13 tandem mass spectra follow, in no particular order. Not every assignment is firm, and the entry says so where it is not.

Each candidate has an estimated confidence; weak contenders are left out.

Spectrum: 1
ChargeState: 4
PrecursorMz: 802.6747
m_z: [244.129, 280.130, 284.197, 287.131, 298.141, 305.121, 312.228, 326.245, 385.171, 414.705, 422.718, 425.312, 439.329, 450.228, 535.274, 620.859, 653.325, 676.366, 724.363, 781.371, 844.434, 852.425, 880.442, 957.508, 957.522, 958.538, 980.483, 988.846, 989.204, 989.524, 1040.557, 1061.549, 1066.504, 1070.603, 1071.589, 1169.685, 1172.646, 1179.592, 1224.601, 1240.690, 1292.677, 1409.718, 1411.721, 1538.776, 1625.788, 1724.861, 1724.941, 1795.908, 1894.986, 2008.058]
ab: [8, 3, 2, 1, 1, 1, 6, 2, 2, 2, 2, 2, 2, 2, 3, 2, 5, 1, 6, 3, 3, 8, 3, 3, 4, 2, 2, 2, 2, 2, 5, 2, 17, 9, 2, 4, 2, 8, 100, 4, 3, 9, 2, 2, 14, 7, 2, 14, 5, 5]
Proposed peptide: AATPDGLGPHAVLLVAVSEK(cam)PFQQASEYVR
Confidence: 0.35
Alternative assignments: other [0.65]
What each peak is: 244.129 -> b3; 284.197 -> internal AVL; 326.245 -> internal VLL; 385.171 -> internal ATPD; 425.312 -> internal VLLV; 450.228 -> b10-H2O(2+); 535.274 -> b12-H2O(2+); 653.325 -> y5; 724.363 -> y6; 852.425 -> y7; 980.483 -> y8; 988.846 -> y27(3+); 1224.601 -> y10; 1409.718 -> y11; 1538.776 -> y12; 1625.788 -> y13; 1724.861 -> y14; 1795.908 -> y15; 1894.986 -> y16; 2008.058 -> y17

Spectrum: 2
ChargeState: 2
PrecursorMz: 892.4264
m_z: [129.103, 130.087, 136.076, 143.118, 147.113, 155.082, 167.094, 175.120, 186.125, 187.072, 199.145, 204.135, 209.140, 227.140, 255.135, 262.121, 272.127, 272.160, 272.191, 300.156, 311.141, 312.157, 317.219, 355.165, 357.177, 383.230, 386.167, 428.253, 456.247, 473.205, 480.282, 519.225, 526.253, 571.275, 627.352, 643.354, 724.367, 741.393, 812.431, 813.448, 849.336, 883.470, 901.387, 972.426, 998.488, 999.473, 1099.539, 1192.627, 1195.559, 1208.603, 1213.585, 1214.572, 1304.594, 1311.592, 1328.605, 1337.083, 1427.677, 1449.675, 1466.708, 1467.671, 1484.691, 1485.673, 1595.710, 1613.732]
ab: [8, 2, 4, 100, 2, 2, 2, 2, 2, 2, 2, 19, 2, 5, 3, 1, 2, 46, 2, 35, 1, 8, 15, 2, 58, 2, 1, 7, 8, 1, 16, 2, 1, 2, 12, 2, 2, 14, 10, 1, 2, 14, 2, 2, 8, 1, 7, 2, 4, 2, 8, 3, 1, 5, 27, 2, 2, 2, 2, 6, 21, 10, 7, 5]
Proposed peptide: (cam)-IEGVDNTDAANFYLGK
Confidence: 0.75
Alternative assignments: other [0.25]
What each peak is: 129.103 -> y1-H2O; 130.087 -> y1-NH3; 136.076 -> imm(Y); 143.118 -> a1; 147.113 -> y1; 186.125 -> y2-H2O; 187.072 -> internal EG; 204.135 -> y2; 262.121 -> internal NF; 272.160 -> a2; 300.156 -> b2; 311.141 -> internal FY; 317.219 -> y3; 357.177 -> b3; 386.167 -> internal GVDN; 428.253 -> a4; 456.247 -> b4; 480.282 -> y4; 571.275 -> b5; 627.352 -> y5; 724.367 -> y6-NH3; 741.393 -> y6; 812.431 -> y7; 883.470 -> y8; 901.387 -> b8; 972.426 -> b9; 998.488 -> y9; 1099.539 -> y10; 1195.559 -> y11-H2O; 1213.585 -> y11; 1304.594 -> b12; 1311.592 -> y12-NH3; 1328.605 -> y12; 1427.677 -> y13; 1466.708 -> y14-H2O; 1467.671 -> y14-NH3; 1484.691 -> y14; 1595.710 -> y15-H2O; 1613.732 -> y15

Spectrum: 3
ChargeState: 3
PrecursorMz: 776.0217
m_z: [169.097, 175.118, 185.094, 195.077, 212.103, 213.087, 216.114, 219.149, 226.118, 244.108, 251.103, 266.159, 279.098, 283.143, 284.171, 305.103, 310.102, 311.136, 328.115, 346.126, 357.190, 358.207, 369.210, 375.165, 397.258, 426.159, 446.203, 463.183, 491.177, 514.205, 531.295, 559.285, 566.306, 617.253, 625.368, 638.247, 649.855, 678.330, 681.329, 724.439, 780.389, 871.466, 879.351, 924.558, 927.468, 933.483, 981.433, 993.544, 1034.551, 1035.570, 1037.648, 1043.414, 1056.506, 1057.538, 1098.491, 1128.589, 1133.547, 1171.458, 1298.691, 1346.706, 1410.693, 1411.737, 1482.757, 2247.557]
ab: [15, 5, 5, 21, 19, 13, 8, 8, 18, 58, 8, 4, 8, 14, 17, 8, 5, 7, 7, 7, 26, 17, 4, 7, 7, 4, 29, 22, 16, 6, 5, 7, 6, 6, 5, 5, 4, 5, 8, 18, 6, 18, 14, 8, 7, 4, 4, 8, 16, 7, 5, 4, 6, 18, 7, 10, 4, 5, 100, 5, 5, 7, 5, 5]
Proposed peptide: ETDYFVC(cam)GPQ(deam)AWM(ox)VEVLHK
Confidence: 0.70
Alternative assignments: ETDYFVC(cam)GPQAWM(ox)VEVLHK at M+1 [0.20]
Deamidation and a 13C precursor both add about 1 Da.
What each peak is under the best match: 213.087 -> b2-H2O; 284.171 -> y2; 328.115 -> b3-H2O; 346.126 -> b3; 397.258 -> y3; 491.177 -> b4-H2O; 625.368 -> y5; 638.247 -> b5-H2O; 724.439 -> y6; 871.466 -> y7; 1057.538 -> y8; 1128.589 -> y9

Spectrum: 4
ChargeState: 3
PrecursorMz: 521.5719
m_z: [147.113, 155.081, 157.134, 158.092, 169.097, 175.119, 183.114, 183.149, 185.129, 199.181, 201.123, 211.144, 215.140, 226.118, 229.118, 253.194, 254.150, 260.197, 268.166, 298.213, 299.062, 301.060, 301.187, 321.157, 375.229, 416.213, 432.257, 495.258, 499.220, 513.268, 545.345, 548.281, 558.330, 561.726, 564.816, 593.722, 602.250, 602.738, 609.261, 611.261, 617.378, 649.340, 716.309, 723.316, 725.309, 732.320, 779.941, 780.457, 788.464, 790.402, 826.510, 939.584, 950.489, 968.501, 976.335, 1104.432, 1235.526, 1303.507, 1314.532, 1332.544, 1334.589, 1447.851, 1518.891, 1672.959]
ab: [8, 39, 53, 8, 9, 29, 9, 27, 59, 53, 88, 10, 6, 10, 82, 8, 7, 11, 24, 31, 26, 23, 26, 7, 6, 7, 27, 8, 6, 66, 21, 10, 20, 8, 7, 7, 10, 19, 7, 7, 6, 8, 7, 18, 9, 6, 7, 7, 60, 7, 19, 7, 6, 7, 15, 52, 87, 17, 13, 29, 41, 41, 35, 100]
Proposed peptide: VEVPGVENYYDKL, carrying a calcium ion in place of two protons (+37.947 Da) at an undetermined site
Confidence: 0.90
Protein's organism: Verticillium dahliae
What each peak is: 201.123 -> a2; 229.118 -> b2; 254.150 -> internal VPG; 260.197 -> y2; 375.229 -> y3; 609.261 -> y10-H2O(2+); 716.309 -> b12(2+); 723.316 -> y12-H2O(2+); 732.320 -> y12(2+); 1235.526 -> y10; 1303.507 -> b11; 1334.589 -> y11

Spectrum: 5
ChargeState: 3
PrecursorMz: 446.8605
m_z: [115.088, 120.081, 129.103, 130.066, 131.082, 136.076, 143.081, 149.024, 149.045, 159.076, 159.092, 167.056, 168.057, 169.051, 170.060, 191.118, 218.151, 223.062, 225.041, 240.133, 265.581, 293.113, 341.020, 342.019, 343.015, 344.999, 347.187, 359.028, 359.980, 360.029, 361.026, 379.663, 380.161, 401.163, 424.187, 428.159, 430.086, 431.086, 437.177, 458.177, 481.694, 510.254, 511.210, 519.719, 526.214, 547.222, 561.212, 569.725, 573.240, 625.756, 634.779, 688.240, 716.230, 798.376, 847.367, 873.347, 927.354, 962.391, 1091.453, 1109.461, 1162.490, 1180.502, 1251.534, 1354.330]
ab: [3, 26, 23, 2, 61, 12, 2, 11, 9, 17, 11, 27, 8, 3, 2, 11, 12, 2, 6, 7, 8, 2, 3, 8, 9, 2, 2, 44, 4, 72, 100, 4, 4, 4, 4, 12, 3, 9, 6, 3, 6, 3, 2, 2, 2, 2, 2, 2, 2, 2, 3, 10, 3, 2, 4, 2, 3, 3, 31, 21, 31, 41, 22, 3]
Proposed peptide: unassigned

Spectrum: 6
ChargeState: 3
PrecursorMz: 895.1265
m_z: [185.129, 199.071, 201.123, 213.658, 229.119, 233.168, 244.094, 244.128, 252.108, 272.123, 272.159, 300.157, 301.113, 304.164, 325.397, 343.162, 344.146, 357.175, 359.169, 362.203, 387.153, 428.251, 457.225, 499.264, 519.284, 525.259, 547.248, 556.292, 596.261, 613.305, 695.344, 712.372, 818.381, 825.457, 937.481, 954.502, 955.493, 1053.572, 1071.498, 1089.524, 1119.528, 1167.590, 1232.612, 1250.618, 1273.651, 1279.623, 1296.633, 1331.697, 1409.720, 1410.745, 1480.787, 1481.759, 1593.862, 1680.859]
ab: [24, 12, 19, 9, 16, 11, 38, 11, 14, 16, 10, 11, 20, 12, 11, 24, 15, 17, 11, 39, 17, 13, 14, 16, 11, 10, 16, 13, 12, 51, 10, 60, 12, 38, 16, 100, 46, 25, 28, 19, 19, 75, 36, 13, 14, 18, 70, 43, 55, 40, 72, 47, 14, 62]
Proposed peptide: ALN(deam)GVDQGFVSLALENVEIVNHNTK at M+1
Confidence: 0.90
Elemental formula: C117H188N32O40
Matched intensity: 69%
Protein's organism: Verticillium dahliae
What each peak is: 185.129 -> b2; 201.123 -> internal SL; 229.119 -> internal LN(deam); 244.094 -> internal DQ; 252.108 -> internal NH; 272.123 -> internal N(deam)GV; 272.159 -> a3; 300.157 -> b3; 301.113 -> internal DQG; 304.164 -> internal GFV; 343.162 -> internal VDQ; 357.175 -> b4; 362.203 -> y3; 387.153 -> internal N(deam)GVD; 499.264 -> y4; 613.305 -> y5; 695.344 -> y6-NH3; 712.372 -> y6; 825.457 -> y7; 937.481 -> y8-NH3; 954.502 -> y8; 955.493 -> y17-NH3(2+); 1053.572 -> y9; 1071.498 -> b11-H2O; 1089.524 -> b11; 1167.590 -> y10; 1273.651 -> b13; 1279.623 -> y11-NH3; 1296.633 -> y11; 1409.720 -> y12; 1480.787 -> y13; 1593.862 -> y14

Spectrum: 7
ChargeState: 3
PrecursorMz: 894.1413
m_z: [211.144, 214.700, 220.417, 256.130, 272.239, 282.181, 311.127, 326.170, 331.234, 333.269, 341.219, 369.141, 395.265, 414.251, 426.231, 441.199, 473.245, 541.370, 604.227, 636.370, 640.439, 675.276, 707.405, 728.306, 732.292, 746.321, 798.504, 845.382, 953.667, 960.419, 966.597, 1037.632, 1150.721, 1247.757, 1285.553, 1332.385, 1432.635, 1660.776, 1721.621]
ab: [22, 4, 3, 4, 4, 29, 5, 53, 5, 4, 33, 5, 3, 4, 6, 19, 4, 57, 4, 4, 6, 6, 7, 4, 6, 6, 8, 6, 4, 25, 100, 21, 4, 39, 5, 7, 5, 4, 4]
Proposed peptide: IC(cam)GSADAAVDPIDFPIAPASAVPIALK at M+1
Confidence: 0.99
Elemental formula: C121H195N29O37S
Matched intensity: 80%
What each peak is: 211.144 -> internal PI; 256.130 -> internal PAS; 282.181 -> internal PIA; 326.170 -> internal DPI; 331.234 -> y3; 395.265 -> internal PIAL; 441.199 -> internal DPID; 541.370 -> y5; 640.439 -> y6; 675.276 -> b7; 728.306 -> b8-H2O; 746.321 -> b8; 798.504 -> y8; 845.382 -> b9; 960.419 -> b10; 966.597 -> y10; 1037.632 -> y11; 1150.721 -> y12; 1247.757 -> y13; 1285.553 -> b13; 1432.635 -> b14

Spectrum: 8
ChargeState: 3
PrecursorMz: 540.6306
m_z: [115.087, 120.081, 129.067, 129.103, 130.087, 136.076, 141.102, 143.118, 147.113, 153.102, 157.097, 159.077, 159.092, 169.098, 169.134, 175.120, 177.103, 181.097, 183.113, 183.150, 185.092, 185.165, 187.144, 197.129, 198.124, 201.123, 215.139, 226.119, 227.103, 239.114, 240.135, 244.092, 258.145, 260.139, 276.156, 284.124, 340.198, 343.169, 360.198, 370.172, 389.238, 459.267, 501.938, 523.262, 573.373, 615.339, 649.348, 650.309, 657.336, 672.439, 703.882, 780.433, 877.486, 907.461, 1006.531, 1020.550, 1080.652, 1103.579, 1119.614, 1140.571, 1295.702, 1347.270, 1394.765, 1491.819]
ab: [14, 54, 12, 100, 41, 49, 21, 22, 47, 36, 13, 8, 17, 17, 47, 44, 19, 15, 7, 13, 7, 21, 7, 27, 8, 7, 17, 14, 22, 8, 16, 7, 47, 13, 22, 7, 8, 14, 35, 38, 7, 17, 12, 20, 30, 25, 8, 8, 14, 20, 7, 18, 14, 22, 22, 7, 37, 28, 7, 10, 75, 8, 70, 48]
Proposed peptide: (cam)-APVGERPQLPEIEK
Confidence: 0.85
Alternative assignments: other [0.15]
Elemental formula: C71H118N20O23
Matched intensity: 35%
Protein's organism: Verticillium dahliae
What each peak is: 129.067 -> b1; 129.103 -> y1-H2O; 130.087 -> y1-NH3; 147.113 -> y1; 198.124 -> a2; 226.119 -> b2; 258.145 -> y2-H2O; 276.156 -> y2; 389.238 -> y3; 615.339 -> y5; 649.348 -> b6-H2O; 1295.702 -> y11; 1394.765 -> y12; 1491.819 -> y13

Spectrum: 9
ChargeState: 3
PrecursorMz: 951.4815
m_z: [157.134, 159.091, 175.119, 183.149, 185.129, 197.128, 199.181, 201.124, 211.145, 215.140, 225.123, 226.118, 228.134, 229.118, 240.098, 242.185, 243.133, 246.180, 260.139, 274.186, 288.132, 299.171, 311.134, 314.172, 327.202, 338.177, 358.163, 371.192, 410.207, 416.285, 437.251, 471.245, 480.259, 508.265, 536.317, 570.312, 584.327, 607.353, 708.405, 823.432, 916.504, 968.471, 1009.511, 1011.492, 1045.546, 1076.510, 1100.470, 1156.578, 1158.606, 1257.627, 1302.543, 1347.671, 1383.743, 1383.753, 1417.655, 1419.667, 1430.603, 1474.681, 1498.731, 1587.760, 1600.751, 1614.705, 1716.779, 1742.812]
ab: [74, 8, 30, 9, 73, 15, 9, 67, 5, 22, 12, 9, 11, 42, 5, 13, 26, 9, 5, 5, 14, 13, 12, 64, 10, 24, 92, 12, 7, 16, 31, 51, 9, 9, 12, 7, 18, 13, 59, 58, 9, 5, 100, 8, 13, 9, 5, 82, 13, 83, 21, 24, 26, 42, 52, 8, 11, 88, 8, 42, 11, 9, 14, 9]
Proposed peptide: DIELLVQ(deam)QAVDEDPQLEKQEDGLVK
Confidence: 0.35
Alternative assignments: DIELLVQQ(deam)AVDEDPQLEKQEDGLVK [0.35]; DIELLVQQAVDEDPQLEKQEDGLVK at M+1 [0.15]
Deamidation and a 13C precursor both add about 1 Da.
Protein's organism: Verticillium dahliae
What each peak is under the best match: 201.124 -> a2; 229.118 -> b2; 246.180 -> y2; 299.171 -> internal QAV; 358.163 -> b3; 371.192 -> internal QLE; 416.285 -> y4; 471.245 -> b4; 584.327 -> b5; 916.504 -> y8; 1045.546 -> y9; 1076.510 -> y19-H2O(2+); 1383.743 -> y12; 1742.812 -> y15

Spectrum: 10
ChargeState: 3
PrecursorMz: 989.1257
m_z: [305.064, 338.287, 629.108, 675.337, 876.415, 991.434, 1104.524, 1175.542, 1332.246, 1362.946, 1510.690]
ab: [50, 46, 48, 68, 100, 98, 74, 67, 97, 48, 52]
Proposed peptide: LTSATDVSYFDPEFTNALDNSGSLNER at M+2
Confidence: 0.60
Alternative assignments: other [0.40]
What each peak is: 675.337 -> y6; 876.415 -> y8; 991.434 -> y9; 1104.524 -> y10; 1175.542 -> y11

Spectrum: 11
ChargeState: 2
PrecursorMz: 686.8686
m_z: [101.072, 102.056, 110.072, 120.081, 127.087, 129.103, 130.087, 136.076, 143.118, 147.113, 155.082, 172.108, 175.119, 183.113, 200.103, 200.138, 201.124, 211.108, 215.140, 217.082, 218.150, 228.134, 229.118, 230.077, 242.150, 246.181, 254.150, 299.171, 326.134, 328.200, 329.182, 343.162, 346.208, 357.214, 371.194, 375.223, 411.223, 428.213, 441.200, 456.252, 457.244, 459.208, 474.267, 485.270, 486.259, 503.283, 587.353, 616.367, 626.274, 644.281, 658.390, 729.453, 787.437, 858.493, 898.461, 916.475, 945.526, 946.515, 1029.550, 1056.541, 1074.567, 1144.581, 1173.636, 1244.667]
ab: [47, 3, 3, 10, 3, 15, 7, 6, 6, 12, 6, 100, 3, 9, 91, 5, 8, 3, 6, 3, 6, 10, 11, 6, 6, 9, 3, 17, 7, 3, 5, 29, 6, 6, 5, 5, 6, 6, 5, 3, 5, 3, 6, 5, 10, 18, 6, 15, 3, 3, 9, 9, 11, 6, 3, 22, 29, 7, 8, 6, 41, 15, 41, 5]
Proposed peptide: (cam)-AAVESELLQEVK
Confidence: 0.85
Alternative assignments: other [0.15]
Elemental formula: C59H101N15O22
Matched intensity: 68%
What each peak is: 101.072 -> a1; 102.056 -> imm(E); 129.103 -> y1-H2O; 130.087 -> y1-NH3; 147.113 -> y1; 172.108 -> a2; 200.103 -> b2; 201.124 -> internal VE-CO; 211.108 -> internal VE-H2O; 217.082 -> internal ES; 229.118 -> internal VE; 242.150 -> internal LQ; 246.181 -> y2; 299.171 -> b3; 357.214 -> y3-H2O; 371.194 -> internal LQE; 375.223 -> y3; 428.213 -> b4; 459.208 -> internal ESEL; 485.270 -> y4-H2O; 486.259 -> y4-NH3; 503.283 -> y4; 616.367 -> y5; 626.274 -> b6-H2O; 729.453 -> y6; 858.493 -> y7; 945.526 -> y8; 1074.567 -> y9; 1173.636 -> y10; 1244.667 -> y11

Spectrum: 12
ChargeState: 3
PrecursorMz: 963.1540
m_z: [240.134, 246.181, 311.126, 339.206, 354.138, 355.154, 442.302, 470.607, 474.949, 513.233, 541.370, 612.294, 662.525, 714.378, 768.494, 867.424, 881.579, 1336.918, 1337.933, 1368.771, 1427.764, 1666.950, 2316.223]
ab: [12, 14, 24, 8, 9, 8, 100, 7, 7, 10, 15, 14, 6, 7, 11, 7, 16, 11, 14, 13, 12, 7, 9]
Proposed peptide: DASPAAVATTGAPC(cam)TFSADDVINIVPVVK at M+1
Confidence: 0.90
Elemental formula: C126H204N32O43S
Matched intensity: 62%
Protein's organism: Verticillium dahliae
What each peak is: 240.134 -> internal PAA; 246.181 -> y2; 442.302 -> y4; 513.233 -> b6; 541.370 -> y5; 612.294 -> b7; 768.494 -> y7; 867.424 -> b10-H2O; 881.579 -> y8; 1368.771 -> y13

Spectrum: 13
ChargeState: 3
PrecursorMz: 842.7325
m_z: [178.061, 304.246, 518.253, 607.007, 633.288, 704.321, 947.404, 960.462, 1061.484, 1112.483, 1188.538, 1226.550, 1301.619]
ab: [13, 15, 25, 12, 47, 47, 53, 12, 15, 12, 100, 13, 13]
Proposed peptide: GHLDNISNNM(ox)LIGAINEAN(deam)GEANK
Confidence: 0.85
Alternative assignments: other [0.15]
Elemental formula: C103H168N32O40S
Matched intensity: 82%
What each peak is: 518.253 -> y5; 633.288 -> y6; 704.321 -> y7; 947.404 -> y9; 1112.483 -> b10; 1188.538 -> y12; 1226.550 -> y23-NH3(2+); 1301.619 -> y13

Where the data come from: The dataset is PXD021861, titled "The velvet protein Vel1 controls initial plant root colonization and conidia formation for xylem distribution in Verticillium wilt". The sample is from Verticillium dahliae JR2. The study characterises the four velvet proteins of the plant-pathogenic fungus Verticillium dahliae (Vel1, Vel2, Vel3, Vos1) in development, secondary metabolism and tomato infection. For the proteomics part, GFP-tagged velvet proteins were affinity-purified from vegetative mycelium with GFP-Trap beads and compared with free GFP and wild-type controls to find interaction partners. Digestion: trypsin. The instrument used was Q Exactive HF. Fragments with a clear isotope pattern were recalculated as singly charged ions.